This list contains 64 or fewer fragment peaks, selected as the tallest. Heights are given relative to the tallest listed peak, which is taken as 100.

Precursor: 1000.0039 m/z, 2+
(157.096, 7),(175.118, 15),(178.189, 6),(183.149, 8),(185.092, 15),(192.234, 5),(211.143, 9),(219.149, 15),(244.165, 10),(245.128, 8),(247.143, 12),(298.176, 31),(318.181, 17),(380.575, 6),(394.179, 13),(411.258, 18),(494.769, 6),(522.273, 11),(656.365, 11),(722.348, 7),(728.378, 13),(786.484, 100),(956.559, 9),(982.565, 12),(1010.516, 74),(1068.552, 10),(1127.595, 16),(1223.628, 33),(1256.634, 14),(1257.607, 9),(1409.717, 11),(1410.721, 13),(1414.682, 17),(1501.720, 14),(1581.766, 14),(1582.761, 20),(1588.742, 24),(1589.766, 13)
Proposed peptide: SPILSSSASTSTLSSAKPFM
How sure: 90%
Chemical formula: C86H143N21O31S
Calculated mass: 1997.9980 Da
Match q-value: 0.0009
Organism: Homo sapiens
Measured neutral mass: 1997.993 Da
Specificity: one end was not made by the enzyme
Order taken from the database: S1-P2, S7-A8, S9-T10, S11-A16, P18-M20
Annotated peaks: y3 (394.179); y4 (522.273); y10 (1068.552); y12 (1256.634); y14 (1414.682); y15 (1501.720); y16 (1588.742); b2 (185.092); b3 (298.176); b4 (411.258); a2 (157.096)

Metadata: The material is from Homo sapiens. Sample conditions: material: retinal pigment epithelium, organelle-enriched fraction; clinical group: early AMD (Minnesota Grading System stage 2). The digest was prepared with trypsin. Acquired on Orbitrap Fusion Lumos.